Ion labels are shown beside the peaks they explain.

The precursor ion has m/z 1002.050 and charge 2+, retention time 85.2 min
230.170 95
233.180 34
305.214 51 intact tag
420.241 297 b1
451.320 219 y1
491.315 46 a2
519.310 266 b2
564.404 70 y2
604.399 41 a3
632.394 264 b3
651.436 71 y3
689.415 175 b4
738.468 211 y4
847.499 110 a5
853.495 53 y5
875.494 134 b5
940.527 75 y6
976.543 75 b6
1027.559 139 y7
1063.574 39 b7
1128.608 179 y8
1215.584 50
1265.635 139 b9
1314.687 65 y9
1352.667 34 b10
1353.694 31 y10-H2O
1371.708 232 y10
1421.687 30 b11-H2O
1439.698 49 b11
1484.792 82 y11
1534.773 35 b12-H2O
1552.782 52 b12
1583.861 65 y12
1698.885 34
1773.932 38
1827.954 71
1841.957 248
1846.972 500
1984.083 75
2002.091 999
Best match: (tmtpro)-DVIGWTSSDSSLK(tmtpro)
Probability correct: 99%
Mods: a TMTpro tag on the N-terminus and a TMTpro tag on K13
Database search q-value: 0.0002
Order not shown by the fragments: none

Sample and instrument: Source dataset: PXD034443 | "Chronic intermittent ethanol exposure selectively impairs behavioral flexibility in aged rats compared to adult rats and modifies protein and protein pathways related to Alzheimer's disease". Sample from Rattus norvegicus. Sample details: material: hippocampus; time: young adult (8 weeks old at start); tmt mix: ethanol gavage and water gavage rats; fraction: 5. Digestion protease: trypsin. The mass spectrometer was Q Exactive HF.